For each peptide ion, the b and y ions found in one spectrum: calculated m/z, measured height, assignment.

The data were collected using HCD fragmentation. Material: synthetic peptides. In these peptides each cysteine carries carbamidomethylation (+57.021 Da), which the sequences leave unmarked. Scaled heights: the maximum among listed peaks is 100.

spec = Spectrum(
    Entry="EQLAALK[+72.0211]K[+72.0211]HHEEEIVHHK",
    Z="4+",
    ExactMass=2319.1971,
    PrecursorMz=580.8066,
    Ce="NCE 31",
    masses=[142.589,147.113,211.119,258.108,260.653,284.172,317.195,371.193,381.716,421.231,432.214,442.230,446.238,498.920,510.759,513.267,520.299,565.625,579.289,603.320,626.351,626.999,633.383,633.999,647.818,650.678,688.373,715.375,725.371,747.876,762.426,826.467,844.418,847.934,891.468,900.960,904.476,939.995,950.494,975.513,1020.511,1157.570],
    heights=[1,32,1,33,1,40,3,3,1,18,1,2,4,1,1,1,10,24,20,63,1,100,3,1,25,99,44,1,11,35,5,1,2,36,9,3,26,26,1,8,4,3],
    annotation=["y2++","y1","y3++","b2","y4++","y2","y5++","b3","y6++","y3","y10+++","b4","y7++","y11+++","y8++","b5","y4","y12+++","y9++","y13+++","b6","y14+++","y5","b15+++","y10++","y15+++","y16+++","b11++","b17+++","y11++","y6","b7","b13++","y12++","y7","b14++","y13++","y14++","b15++","y15++","y8","y9"]
)

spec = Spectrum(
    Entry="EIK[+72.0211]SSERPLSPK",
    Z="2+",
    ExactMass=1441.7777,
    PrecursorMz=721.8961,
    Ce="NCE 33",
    masses=[147.113,243.134,244.166,331.198,443.250,500.775,541.334,600.833,657.375,697.436,826.478,902.458,913.510,1000.542,1112.595,1199.627,1200.658],
    heights=[18,7,79,19,11,4,13,48,13,12,9,11,29,100,15,40,78],
    annotation=["y1","b2","y2","y3","b3","y9++","y5","y10++","y11++","y6","y7","b7","y8","y9","b9","b10","y10"]
)

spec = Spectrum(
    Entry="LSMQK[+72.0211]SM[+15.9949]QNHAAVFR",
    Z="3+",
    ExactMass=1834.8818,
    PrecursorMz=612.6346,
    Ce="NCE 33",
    masses=[175.119,201.123,211.132,322.187,332.164,350.698,407.720,421.256,460.222,471.749,492.293,545.267,563.330,588.783,660.339,688.841,700.389,752.870,814.432,818.390,861.906,942.490,1089.526,1176.558,1376.674],
    heights=[63,59,2,56,3,12,9,45,23,12,70,27,86,100,5,78,66,20,55,20,26,42,11,38,7],
    annotation=["y1","b2","y3++","y2","b3","y6++","y7++","y3","b4","y8++","y4","y9++","y5","y10++","b5","y11++","y6","y12++","y7","y13++","y14++","y8","y9","y10","y11"]
)